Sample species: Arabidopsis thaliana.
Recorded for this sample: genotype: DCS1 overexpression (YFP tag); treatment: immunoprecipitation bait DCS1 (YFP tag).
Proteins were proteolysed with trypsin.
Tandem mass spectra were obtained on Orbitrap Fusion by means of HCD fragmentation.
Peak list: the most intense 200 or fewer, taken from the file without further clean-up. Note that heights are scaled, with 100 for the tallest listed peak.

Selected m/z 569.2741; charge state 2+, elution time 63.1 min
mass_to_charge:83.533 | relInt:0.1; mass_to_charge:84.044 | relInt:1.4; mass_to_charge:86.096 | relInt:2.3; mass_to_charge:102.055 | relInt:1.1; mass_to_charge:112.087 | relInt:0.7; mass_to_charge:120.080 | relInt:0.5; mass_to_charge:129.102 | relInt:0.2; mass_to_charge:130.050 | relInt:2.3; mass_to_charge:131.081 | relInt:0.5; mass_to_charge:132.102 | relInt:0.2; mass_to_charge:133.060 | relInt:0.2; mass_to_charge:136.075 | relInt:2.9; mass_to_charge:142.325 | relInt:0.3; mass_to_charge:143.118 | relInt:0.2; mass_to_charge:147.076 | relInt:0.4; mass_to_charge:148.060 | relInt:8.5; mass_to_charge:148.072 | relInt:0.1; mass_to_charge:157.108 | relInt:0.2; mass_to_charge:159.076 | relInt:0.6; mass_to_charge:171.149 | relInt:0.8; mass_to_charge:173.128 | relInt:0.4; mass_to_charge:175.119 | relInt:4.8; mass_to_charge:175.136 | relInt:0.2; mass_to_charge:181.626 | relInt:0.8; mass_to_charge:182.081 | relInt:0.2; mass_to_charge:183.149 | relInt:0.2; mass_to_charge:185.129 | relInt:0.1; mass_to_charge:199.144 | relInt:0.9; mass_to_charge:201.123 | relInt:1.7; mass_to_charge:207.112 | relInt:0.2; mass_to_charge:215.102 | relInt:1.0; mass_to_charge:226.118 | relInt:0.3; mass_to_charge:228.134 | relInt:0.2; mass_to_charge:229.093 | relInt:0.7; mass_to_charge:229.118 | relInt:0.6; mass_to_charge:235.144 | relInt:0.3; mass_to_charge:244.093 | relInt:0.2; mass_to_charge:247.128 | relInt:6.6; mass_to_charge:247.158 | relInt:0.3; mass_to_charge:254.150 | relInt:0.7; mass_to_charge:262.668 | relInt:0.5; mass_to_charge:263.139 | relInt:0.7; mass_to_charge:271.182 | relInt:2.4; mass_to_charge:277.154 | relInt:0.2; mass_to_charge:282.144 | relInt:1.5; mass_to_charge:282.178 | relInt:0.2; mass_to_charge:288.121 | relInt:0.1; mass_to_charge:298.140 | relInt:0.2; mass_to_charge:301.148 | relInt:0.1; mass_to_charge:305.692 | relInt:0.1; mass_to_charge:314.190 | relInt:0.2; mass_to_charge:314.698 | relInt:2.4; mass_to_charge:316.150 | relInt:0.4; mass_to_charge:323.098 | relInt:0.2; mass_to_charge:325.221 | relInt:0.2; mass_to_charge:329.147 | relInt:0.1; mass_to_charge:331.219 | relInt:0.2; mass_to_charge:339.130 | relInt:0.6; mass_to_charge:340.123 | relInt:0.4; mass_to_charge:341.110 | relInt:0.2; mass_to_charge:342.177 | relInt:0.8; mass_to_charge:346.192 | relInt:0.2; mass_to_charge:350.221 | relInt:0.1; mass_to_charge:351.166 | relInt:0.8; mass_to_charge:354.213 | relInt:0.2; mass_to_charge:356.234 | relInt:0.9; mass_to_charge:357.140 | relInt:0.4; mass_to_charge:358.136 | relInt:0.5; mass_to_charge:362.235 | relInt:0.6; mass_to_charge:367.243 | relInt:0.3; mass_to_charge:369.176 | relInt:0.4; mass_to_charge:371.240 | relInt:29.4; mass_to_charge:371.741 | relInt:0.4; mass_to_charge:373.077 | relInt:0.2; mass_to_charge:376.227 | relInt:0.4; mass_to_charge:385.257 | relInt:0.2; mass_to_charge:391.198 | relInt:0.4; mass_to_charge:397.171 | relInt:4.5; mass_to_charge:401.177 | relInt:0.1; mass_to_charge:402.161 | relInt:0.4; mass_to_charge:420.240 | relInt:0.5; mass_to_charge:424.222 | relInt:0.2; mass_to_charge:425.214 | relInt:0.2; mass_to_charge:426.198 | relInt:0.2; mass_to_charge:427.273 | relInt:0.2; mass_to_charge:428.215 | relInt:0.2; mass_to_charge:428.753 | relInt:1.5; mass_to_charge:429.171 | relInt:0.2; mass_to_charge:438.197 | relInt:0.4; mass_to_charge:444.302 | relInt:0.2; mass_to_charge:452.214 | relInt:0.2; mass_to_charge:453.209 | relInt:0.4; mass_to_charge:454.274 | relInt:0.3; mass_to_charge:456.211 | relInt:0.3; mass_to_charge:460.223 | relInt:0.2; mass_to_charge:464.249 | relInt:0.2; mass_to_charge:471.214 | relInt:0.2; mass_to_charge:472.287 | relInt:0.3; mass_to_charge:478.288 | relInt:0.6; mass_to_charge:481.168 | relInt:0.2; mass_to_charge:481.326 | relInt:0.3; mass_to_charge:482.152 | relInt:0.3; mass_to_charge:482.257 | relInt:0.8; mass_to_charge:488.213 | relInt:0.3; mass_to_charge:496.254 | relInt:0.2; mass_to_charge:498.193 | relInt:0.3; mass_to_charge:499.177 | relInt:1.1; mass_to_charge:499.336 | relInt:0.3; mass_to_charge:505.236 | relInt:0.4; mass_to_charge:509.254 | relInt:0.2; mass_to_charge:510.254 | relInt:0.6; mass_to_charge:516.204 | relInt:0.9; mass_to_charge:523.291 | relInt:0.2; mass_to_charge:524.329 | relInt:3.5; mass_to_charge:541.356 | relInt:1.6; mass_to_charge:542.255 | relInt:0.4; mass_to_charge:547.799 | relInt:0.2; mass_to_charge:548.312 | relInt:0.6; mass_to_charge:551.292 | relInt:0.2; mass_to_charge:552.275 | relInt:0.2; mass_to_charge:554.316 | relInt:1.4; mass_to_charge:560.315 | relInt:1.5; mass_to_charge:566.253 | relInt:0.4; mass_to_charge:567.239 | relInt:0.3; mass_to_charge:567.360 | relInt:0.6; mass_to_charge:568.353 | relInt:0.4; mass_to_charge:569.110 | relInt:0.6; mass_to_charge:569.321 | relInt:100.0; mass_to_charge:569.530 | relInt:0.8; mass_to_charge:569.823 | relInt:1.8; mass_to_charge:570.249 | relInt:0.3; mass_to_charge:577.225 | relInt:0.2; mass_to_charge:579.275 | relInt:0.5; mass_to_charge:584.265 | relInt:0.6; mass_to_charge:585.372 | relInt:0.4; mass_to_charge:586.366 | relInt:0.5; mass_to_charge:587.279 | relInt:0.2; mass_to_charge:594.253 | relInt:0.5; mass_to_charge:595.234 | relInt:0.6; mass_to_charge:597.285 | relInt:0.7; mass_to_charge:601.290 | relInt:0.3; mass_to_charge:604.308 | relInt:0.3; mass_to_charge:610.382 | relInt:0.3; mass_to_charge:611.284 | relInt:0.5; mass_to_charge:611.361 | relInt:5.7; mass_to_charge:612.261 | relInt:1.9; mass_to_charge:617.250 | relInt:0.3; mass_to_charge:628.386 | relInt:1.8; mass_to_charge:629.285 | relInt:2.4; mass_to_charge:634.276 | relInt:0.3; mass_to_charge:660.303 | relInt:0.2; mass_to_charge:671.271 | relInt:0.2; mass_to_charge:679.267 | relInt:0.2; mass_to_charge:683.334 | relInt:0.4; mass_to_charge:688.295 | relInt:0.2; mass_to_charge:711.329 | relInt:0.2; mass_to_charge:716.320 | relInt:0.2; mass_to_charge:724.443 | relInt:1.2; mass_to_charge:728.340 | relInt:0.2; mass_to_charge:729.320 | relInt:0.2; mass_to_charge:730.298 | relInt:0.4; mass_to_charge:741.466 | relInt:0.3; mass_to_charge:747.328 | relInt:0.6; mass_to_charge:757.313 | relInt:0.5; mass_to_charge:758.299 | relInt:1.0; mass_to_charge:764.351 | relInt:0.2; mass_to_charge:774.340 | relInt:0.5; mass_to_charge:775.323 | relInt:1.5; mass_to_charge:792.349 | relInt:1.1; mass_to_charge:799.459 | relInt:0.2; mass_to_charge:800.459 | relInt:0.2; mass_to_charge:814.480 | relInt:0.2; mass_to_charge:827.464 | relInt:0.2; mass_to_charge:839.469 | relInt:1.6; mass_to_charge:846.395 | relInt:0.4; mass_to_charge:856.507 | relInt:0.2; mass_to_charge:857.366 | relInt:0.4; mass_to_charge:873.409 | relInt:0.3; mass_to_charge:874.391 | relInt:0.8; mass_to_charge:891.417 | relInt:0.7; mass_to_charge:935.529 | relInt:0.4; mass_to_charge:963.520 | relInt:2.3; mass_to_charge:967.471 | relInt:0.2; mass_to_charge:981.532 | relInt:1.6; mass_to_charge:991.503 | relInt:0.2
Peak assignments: 84.044 E-H2O immonium; 86.096 L/I immonium; 102.055 E immonium; 130.050 y1-H2O; 131.081 a2; 136.075 Y immonium; 148.060 y1; 159.076 b2; 229.118 y2-H2O; 247.128 y2; 288.121 b3; 340.123 int. ENN-H2O; 342.177 int. NNL; 346.192 y3; 358.136 int. ENN; 391.198 int. NLY; 402.161 b4; 429.171 int. AENN; 498.193 b5-H2O; 499.177 b5-NH3; 505.236 int. NNLY; 509.254 y4; 516.204 b5; 601.290 a6; 612.261 b6-NH3; 629.285 b6; 764.351 a7; 774.340 b7-H2O; 775.323 b7-NH3; 792.349 b7; 873.409 b8-H2O; 874.391 b8-NH3; 891.417 b8
Sequence: SAENNLYVVE (0.99)
PTMs: none
Elemental formula: C49H76N12O19
Precursor mass error: -1.2 ppm
Explained intensity: 16%
Bonds covered: 8 of 9
Peptide ends: one end was not made by the enzyme